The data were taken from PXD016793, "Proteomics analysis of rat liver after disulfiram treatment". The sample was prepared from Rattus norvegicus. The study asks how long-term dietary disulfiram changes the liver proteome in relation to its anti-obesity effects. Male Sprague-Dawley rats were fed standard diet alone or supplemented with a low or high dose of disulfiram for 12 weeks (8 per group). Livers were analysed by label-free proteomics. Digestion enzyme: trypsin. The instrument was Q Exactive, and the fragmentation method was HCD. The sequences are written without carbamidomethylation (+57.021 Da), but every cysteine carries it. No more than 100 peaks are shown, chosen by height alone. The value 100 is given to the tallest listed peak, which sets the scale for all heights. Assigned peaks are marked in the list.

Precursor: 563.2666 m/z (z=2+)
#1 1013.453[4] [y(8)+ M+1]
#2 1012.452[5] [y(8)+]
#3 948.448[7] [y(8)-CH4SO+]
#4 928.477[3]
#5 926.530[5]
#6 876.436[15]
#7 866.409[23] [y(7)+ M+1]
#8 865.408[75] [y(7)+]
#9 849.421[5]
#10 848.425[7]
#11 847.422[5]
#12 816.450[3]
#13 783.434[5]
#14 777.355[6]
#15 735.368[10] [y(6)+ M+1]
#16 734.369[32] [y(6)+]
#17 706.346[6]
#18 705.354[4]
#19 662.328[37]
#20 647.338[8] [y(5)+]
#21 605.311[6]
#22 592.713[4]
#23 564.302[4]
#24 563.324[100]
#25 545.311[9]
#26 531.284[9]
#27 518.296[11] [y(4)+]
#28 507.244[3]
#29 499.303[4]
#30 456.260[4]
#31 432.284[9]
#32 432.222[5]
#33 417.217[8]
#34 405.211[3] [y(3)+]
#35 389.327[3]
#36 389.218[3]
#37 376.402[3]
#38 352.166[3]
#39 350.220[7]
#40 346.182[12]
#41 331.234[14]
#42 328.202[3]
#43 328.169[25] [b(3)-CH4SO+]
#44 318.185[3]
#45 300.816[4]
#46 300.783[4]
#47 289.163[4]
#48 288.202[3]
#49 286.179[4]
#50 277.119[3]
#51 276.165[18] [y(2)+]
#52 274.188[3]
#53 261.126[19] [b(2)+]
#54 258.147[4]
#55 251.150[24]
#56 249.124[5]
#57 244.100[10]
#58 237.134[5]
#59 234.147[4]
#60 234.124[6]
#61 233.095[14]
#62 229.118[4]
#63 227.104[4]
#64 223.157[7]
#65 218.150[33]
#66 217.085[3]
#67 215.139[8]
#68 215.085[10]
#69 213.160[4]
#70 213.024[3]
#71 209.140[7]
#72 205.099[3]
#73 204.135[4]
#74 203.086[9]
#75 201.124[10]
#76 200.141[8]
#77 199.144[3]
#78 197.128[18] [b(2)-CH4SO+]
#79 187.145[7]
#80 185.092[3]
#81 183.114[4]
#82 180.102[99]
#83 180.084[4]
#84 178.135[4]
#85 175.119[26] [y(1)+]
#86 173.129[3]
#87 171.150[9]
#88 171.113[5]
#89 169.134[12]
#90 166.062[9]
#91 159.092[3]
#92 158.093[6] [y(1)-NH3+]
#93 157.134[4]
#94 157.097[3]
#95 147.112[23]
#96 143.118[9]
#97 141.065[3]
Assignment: LM(ox)MSELETR, very strong
Mods: oxidation on M2; Formula: C45H80N12O17S2; Theoretical neutral mass: 1124.5206 Da; Precursor error: -1.7 ppm; Species: Rattus norvegicus; Precursor neutral mass: 1124.519 Da